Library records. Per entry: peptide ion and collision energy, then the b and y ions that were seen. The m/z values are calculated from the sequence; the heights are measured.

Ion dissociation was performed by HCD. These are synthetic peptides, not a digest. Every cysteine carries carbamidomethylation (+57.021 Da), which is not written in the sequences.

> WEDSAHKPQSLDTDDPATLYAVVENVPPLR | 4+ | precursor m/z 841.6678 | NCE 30
175.1190	20	y1
241.6579	3	y4^2
385.2558	9	y3
482.3085	100	y4
581.3770	10	y5
608.2675	7	b16^3
665.6291	7	b18^3
695.4199	20	y6
703.3237	3	b19^3
757.6782	6	b20^3
781.3572	10	b21^3
805.8577	3	b14^2
824.4625	29	y7
854.3792	6	b7
863.3712	36	b15^2
923.5309	27	y8
947.4161	15	b17^2
961.4542	7	b26^3
997.9399	27	b18^2
1022.5993	15	y9
1054.4819	32	b19^2
1093.6365	12	y10
1136.0137	10	b20^2
1171.5322	20	b21^2
1221.0664	11	b22^2
1256.6997	7	y11
1392.1434	3	b25^2

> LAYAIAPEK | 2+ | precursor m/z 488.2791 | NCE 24
147.1128	3	y1
185.1284	71	b2
348.1918	24	b3
373.2082	35	y3
396.2185	50	y7^2
419.2289	17	b4
431.7371	2	y8^2
444.2453	34	y4
532.3130	3	b5
557.3293	47	y5
603.3501	2	b6
628.3665	50	y6
791.4298	100	y7
862.4669	25	y8

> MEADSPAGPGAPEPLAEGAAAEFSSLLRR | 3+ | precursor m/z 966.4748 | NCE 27
175.1190	2	y1
261.0904	19	b2
332.1275	9	b3
439.7640	2	y7^2
447.1544	8	b4
534.1865	20	b5
575.3224	2	y10^2
631.2392	3	b6
639.3517	4	y12^2
702.2763	9	b7
703.8730	2	y13^2
739.3915	2	y14^2
759.2978	16	b8
844.4600	13	y16^2
878.5207	1	y7
908.9813	1	y17^2
913.3720	2	b10
957.5076	100	y18^2
984.4091	11	b11
993.0262	10	y19^2
1021.5369	8	y20^2
1070.0632	85	y21^2
1098.5740	53	y22^2
1134.0925	16	y23^2
1182.6189	75	y24^2
1226.1350	11	y25^2
1283.6484	5	y26^2
1319.1670	4	y27^2